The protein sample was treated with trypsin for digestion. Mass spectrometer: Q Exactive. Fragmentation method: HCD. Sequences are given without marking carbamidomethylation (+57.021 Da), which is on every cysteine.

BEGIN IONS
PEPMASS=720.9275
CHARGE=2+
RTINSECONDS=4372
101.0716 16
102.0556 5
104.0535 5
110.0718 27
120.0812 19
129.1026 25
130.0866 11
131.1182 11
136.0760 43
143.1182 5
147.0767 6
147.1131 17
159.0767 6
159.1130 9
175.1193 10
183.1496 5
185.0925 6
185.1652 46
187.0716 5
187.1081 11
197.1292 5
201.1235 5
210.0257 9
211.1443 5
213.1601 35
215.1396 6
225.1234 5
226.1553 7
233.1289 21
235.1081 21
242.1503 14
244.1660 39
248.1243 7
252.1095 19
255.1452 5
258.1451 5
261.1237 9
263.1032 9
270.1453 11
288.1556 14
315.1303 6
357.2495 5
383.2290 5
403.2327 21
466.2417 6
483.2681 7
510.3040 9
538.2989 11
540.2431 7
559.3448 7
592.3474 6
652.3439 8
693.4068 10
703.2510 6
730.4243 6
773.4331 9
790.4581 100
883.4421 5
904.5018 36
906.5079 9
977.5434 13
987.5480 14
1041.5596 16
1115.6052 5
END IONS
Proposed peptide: LVLQSNNLTTLPK (confident)
Mods: none; Chemical formula: C64H113N17O20; Monoisotopic mass: 1439.8348 Da; Mass error: +3.9 ppm; Explained intensity: 26%; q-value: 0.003
Peak identities: immonium Q = 101.0716; y1-H2O = 129.1026; y1-NH3 = 130.0866; y1 = 147.1131; a2 = 185.1652; b2 = 213.1601; y2-H2O = 226.1553; y2 = 244.1660; y3 = 357.2495; y5 = 559.3448; y9 = 987.5480; y10 = 1115.6052